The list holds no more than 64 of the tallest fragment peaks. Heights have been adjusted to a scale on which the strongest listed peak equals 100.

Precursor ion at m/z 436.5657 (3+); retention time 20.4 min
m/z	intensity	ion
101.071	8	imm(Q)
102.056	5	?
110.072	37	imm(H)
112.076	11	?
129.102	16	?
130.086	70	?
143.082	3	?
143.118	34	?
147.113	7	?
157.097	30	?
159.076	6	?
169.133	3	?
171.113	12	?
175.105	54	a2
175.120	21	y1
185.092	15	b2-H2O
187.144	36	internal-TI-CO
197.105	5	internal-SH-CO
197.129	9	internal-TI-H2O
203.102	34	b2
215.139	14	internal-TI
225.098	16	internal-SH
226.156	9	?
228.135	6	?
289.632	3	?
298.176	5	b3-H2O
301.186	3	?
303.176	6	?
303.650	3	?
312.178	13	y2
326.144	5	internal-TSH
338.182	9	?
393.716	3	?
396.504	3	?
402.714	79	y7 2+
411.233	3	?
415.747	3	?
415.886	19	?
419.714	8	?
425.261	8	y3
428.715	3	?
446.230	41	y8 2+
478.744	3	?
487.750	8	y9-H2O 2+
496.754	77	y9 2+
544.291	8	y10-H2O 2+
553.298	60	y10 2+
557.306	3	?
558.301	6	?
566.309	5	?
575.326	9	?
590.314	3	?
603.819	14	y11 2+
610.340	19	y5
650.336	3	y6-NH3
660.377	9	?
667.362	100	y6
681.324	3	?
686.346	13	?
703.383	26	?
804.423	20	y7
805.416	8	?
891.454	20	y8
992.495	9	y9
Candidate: TTITSHGGQIHR, probability 99%
Mods: none
Matched intensity: 67%
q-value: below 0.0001
Precursor neutral mass: 1306.675 Da
Order taken from the database: G8-Q9

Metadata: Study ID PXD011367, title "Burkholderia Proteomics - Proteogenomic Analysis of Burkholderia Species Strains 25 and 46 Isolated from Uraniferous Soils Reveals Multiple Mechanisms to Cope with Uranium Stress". Organism: Burkholderia sp. H5.7(2011). Sample details: strain: SRS-46; genome: SAMN08567954; material: cells; treatment: uranyl nitrate; dose: 1000 µM uranium; time: 1 day; medium: 4 M medium with 0.04% yeast extract. Peptides were generated by digestion with trypsin. The data come from Q Exactive.